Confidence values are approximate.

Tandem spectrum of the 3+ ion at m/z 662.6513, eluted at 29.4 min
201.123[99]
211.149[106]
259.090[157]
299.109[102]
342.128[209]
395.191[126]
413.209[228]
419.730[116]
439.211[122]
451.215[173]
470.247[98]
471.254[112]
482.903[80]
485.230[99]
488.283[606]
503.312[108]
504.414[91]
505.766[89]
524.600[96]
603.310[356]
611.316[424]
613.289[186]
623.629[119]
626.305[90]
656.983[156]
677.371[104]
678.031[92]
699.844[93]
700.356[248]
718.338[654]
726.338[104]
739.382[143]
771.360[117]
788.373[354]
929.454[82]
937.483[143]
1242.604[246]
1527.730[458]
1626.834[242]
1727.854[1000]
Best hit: EETVERPLDQADDLAER
Est. probability: 99%
Other candidates: nothing close
PTMs: none | Formula: C81H132N24O34 | Explained intensity: 61% | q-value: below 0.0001 | Source protein: N-methylhydantoinase HyuB (CCNA_02454, A0A0H3C9T9) | Residues: 490-506
Peak annotations: 201.123 TV internal, 259.090 b2, 342.128 b3-H2O, 395.191 y7++, 471.254 y4-NH3, 488.283 y4, 603.310 y5, 613.289 y11-NH3++, 626.305 b11-NH3++, 656.983 precursor-NH3+++, 699.844 y12++, 718.338 y6, 726.338 b6-H2O, 771.360 y7-H2O, 1242.604 y11, 1527.730 y13, 1626.834 y14, 1727.854 y15

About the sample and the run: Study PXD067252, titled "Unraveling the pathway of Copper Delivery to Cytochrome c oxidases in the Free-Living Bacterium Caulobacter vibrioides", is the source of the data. The sample was obtained from Caulobacter vibrioides NA1000. Sample conditions: strain: NA1000; material: whole cells. The digesting enzyme was trypsin. Acquisition was done on timsTOF Pro.